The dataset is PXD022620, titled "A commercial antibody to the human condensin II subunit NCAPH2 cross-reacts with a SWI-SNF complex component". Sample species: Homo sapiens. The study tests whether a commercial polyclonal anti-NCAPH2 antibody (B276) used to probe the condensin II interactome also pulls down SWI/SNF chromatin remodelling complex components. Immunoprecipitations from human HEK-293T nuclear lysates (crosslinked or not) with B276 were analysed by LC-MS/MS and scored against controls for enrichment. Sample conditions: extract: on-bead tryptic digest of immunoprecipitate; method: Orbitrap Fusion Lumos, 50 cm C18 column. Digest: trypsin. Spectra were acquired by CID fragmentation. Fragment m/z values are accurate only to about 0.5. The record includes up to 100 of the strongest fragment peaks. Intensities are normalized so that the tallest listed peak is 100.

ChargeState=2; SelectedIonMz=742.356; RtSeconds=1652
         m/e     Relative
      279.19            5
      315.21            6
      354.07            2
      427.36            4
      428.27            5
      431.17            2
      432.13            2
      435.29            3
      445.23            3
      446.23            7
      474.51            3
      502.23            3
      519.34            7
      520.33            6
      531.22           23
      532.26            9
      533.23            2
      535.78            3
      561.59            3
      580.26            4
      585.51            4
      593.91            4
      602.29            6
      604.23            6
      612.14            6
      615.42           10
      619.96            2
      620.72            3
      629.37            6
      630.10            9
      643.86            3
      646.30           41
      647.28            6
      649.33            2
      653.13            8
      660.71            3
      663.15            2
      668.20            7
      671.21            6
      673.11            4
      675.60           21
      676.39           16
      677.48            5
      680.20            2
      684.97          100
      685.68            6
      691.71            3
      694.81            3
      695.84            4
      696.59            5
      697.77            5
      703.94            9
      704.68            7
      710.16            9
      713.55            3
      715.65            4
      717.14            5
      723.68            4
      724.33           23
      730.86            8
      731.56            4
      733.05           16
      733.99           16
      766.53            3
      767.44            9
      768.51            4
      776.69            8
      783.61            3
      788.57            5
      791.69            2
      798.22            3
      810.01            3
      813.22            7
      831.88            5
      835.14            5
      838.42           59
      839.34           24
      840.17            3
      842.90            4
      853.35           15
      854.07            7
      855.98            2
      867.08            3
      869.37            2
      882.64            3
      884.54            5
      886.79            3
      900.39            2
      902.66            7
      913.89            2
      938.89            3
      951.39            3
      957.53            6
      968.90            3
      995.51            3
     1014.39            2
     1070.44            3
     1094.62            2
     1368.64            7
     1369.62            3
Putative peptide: RFQTYAAPSM[+15.9949]AQP 99%
Chemical formula: C65H98N18O20S | Explained intensity: 38% | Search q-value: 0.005 | Taxon: Homo sapiens
Explained peaks:
b12(2+) 684.97
b7 838.42
y6 646.30
b7 iso1 839.34
y5-H2O 531.22
b6 767.44
b12 1368.64
y3 315.21
y6 iso1 647.28
b6 iso1 768.51
y4-NH3 445.23
b12 iso1 1369.62
y9 951.39